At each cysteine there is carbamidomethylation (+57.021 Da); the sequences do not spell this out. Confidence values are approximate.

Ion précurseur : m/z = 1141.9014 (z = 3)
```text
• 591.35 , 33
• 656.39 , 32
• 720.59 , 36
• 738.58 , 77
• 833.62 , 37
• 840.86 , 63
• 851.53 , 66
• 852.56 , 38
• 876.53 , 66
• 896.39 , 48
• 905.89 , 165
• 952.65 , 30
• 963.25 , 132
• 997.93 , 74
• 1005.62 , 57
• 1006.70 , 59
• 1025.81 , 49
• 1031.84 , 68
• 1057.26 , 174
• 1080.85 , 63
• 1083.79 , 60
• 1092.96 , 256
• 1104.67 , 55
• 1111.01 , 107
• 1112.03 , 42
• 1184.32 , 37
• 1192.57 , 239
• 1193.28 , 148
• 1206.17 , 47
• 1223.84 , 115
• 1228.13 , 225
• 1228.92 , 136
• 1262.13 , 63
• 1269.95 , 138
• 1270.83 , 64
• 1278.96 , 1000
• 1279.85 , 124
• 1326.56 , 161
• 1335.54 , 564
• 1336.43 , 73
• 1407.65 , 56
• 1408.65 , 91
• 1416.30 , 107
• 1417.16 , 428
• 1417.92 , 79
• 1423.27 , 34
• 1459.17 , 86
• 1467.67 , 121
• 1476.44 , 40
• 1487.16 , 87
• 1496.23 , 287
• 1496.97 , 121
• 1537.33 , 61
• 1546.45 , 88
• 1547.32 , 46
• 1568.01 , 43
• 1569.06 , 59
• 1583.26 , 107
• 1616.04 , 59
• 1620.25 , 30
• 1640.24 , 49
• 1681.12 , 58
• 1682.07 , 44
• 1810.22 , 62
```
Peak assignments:
1192.57: y22²⁺
905.89: y16²⁺
1223.84: y11
1416.30: y26²⁺
876.53: y8
851.53: b8-H2O
1206.17: b23²⁺
852.56: b8-H2O M+1
720.59: y13²⁺
Leading candidate: GEFTGTYITAVTATSNEIKESPLHGTQ[+0.9840]NTINK (confidence 30%) / GEFTGTYITAVTATSNEIKESPLHGTQNTIN[+0.9840]K (confidence 30%) / GEFTGTYITAVTATSNEIKESPLHGTQN[+0.9840]TINK (confidence 25%)
The peaks do not settle the modification site.
Protein: Avidin (AVD, P02701)
Location: 51-82
Taxon: Gallus gallus

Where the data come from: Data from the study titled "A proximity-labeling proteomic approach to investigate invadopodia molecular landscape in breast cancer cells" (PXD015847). The sample was sourced from Homo sapiens. Experimental condition: strain: MDA-MB-231; material: cells; extract: avidin pulldown of biotinylated proteins. The proteins were cleaved with trypsin. Instrument used: LTQ Orbitrap Velos. MS2 resolution: low (0.5 m/z tolerance).